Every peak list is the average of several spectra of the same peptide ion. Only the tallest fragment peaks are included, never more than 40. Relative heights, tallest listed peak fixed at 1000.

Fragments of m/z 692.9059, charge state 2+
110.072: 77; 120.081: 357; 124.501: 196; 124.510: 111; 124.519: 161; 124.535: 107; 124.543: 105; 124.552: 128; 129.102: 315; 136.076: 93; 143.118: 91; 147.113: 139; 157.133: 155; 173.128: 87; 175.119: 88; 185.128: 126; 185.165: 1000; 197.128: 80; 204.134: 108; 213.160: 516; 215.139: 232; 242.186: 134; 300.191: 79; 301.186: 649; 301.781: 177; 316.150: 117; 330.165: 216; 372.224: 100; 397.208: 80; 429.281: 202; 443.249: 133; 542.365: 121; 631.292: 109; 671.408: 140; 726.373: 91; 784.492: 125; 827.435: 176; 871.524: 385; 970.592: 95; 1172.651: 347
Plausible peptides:
1. VLSDVSLELKPGK: 0.99
PTMs: none
Cleavages seen: 11 of 12
Protein: Zinc import ATP-binding protein ZnuC (znuC, P0A9X1)
Protein positions: 19-31
Organism: Escherichia coli
Stretches of unproven order: V1-L2
Fragment ions:
129.102  y1-18
147.113  y1
185.165  a2
204.134  y2
213.160  b2
242.186  internal LK
300.191  b3
301.186  y3
316.150  internal LSD
330.165  internal SLE
397.208  b4-18
429.281  y4
443.249  internal SLEL
542.365  y5
671.408  y6
784.492  y7
871.524  y8
970.592  y9
1172.651  y11

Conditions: Species: Escherichia coli. Ions fragmented via HCD.